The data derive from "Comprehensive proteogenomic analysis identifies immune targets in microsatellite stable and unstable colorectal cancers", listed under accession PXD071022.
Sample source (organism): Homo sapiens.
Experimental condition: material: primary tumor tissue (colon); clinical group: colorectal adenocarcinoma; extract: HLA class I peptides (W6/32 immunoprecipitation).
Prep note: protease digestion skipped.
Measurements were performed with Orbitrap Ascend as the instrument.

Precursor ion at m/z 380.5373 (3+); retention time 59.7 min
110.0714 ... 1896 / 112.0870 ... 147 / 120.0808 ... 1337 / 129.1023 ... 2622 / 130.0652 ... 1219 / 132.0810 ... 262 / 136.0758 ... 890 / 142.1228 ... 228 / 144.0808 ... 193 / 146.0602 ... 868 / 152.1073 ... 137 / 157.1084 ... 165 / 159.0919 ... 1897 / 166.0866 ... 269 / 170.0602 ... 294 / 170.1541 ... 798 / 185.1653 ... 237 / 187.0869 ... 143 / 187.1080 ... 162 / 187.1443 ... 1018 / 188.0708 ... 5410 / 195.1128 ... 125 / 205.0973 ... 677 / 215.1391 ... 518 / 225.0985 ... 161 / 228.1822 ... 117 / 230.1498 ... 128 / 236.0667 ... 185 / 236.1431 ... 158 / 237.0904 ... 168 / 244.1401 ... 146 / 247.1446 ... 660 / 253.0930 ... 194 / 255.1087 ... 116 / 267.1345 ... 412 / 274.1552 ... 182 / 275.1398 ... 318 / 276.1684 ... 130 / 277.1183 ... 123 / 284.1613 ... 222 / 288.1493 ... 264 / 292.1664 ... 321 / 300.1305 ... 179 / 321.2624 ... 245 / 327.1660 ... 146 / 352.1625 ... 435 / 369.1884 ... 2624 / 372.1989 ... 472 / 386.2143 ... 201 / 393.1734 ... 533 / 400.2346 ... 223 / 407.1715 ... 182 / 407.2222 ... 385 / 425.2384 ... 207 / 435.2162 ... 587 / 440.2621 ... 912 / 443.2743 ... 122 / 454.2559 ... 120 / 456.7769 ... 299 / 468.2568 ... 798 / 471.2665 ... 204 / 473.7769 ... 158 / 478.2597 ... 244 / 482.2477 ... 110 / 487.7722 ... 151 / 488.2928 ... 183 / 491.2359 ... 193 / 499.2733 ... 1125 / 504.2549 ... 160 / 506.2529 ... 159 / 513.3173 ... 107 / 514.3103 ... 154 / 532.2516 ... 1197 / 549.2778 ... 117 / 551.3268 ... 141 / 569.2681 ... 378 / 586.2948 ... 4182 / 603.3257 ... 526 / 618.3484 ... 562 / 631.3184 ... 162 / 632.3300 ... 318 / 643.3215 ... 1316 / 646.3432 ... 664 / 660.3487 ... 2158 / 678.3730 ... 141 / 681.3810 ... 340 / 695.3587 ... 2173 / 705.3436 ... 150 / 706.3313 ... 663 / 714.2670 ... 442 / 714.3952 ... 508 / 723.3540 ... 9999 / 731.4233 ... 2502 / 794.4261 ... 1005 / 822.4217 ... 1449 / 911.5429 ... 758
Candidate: RSQVDHVIW - almost certain, 99%
Mods: none
Monoisotopic mass: 1138.5883 Da
Mass error: +1.5 ppm
Intensity explained: 39%
Bonds covered: 7 of 8
Precursor neutral mass: 1138.590 Da
Fragment matches:
imm. H	110.0714
imm. R-NH3	112.0870
imm. W	159.0919
y1-H2O	187.0869
y1	205.0973
b2	244.1401
internal VDH	352.1625
b3	372.1989
a4	443.2743
b8²⁺	468.2568
b4	471.2665
b5-NH3	569.2681
b5	586.2948
a6	695.3587
b6-H2O	705.3436
b6-NH3	706.3313
b6	723.3540
a7	794.4261
b7	822.4217